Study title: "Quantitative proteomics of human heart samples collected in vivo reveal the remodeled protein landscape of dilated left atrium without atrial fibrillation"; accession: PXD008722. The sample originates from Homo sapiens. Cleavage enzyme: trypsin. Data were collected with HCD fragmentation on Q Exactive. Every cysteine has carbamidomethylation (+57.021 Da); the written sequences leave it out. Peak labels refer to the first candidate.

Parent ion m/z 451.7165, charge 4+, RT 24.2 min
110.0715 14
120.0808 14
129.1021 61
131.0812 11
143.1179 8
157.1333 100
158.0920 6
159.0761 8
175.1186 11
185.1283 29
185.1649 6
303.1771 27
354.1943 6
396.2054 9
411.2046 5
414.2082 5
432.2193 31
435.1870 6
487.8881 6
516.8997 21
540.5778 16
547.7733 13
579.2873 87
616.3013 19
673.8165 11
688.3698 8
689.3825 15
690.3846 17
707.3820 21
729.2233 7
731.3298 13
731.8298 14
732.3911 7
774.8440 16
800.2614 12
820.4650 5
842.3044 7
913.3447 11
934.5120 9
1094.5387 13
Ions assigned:
175.1186,y1
303.1771,y3
432.2193,y4
579.2873,y5
707.3820,y6
354.1943,y6(2+)
820.4650,y7
934.5120,y8
1094.5387,y9
547.7733,y9(2+)
616.3013,y10(2+)
411.2046,y10(3+)
673.8165,y11(2+)
731.3298,y12(2+)
487.8881,y12(3+)
774.8440,y13(2+)
516.8997,y13(3+)
540.5778,y14(3+)
185.1283,b2
158.0920,y1-NH3
414.2082,y4-H2O
157.1333,a2
131.0812,internal AS-CO
159.0761,internal AS
110.0715,imm H
120.0808,imm F
731.8298,y12(2+) iso1
Matches: {"ALASDDHCNLKFEAGR": 0.99}
Mods: only the fixed ones | Formula: C75H118N24O26S | Share of listed intensity explained: 75% | Bonds covered: 13 of 15 | Source protein: Myomesin-1 (MYOM1, P52179) | Measured neutral mass: 1802.837 Da